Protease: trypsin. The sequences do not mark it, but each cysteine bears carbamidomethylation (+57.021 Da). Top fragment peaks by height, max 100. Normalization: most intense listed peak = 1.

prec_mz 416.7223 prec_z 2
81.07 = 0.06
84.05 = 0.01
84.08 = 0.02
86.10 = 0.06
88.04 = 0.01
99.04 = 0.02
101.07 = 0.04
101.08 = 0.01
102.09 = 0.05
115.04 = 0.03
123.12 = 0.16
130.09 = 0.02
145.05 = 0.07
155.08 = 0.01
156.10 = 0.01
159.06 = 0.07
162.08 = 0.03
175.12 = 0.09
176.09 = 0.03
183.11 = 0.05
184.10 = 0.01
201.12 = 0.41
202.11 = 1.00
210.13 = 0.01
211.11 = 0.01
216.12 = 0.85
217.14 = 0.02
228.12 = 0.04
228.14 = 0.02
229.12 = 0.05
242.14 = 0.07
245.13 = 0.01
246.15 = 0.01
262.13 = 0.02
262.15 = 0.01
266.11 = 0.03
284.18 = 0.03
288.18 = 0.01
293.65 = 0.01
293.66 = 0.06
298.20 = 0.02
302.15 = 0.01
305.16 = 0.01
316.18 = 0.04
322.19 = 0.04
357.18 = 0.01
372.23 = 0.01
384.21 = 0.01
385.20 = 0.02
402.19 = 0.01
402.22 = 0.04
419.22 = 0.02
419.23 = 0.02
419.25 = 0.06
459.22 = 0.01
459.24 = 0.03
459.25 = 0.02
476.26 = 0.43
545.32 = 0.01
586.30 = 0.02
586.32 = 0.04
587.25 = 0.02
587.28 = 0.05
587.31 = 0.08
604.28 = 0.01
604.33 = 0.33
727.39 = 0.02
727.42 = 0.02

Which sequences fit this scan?
DLQGPFR
ID confidence: 99%

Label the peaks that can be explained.
immonium Q-NH3 84.05; immonium L/I 86.10; a1+ 88.04; immonium Q 101.07; y1+ 175.12; a2+ 201.12; b2-H2O+ 211.11; b2+ 229.12; int(GPF) 302.15; y2-NH3+ 305.16; y2+ 322.19; b3+ 357.18; y3-NH3+ 402.22; y3+ 419.23; y4-NH3+ 459.24; y4+ 476.26; y5-NH3+ 587.28; y5+ 604.33

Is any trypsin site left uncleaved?
No site was missed.

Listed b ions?
b2 and b3.